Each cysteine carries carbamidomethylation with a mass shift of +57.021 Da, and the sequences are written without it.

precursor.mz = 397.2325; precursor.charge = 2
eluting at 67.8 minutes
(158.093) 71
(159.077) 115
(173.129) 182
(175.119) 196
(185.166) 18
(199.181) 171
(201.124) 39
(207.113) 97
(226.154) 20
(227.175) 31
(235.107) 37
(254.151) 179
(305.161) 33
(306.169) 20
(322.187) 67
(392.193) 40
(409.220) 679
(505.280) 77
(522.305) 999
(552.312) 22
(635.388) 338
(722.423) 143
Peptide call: ASIISFR
Reliability: 0.99
Formula: C36H60N10O10
Backbone bonds with an ion: 6 of 6
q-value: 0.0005
Residues the ladder does not order: none
Identified fragments: y1-NH3+ 158.093, b2+ 159.077, int. SI-CO 173.129, y1+ 175.119, int. II-CO 199.181, int. SI 201.124, int. SF-CO 207.113, int. II 227.175, int. SF 235.107, b3-H2O+ 254.151, y2-NH3+ 305.161, y2+ 322.187, y3-NH3+ 392.193, y3+ 409.220, y4-NH3+ 505.280, y4+ 522.305, y5+ 635.388, y6+ 722.423

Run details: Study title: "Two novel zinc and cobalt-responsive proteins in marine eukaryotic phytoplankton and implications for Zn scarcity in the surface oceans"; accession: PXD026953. Sample conditions: organism: Thalassiosira pseudonana; strain: CCMP1335; material: whole cells; treatment: cobalt added (no zinc); time: log phase; medium: EDTA-buffered trace metal seawater medium. Protease: trypsin. Which instrument? Q Exactive.